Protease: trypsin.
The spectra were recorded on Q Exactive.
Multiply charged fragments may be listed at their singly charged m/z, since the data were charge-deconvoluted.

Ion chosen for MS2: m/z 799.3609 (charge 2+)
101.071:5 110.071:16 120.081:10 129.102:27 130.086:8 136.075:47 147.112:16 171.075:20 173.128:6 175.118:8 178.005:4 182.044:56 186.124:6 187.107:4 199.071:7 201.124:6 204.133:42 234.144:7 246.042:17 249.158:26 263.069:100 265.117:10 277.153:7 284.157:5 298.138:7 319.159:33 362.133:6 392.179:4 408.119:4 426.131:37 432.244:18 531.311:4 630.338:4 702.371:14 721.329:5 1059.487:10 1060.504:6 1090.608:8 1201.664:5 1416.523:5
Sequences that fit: {"DM[Oxidation]YLDNQGNVIDGK": 0.99}
Elemental formula: C66H104N18O26S; Calculated monoisotopic mass: 1596.7090 Da; Explained intensity: 66%; Backbone bonds with an ion: 8 of 13; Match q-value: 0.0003; Observed mass: 1596.707 Da
Identified fragments:
263.069  b2
136.075  immonium Y
204.133  y2
426.131  b3
319.159  y3
129.102  y1-18
249.158  int YL-28
432.244  y4
147.112  y1
702.371  y7
130.086  y1-17
199.071  b2-64
277.153  int YL
186.124  y2-18
362.133  b3-64
101.071  immonium Q
531.311  y5
187.107  y2-17
392.179  int YLD
408.119  b3-18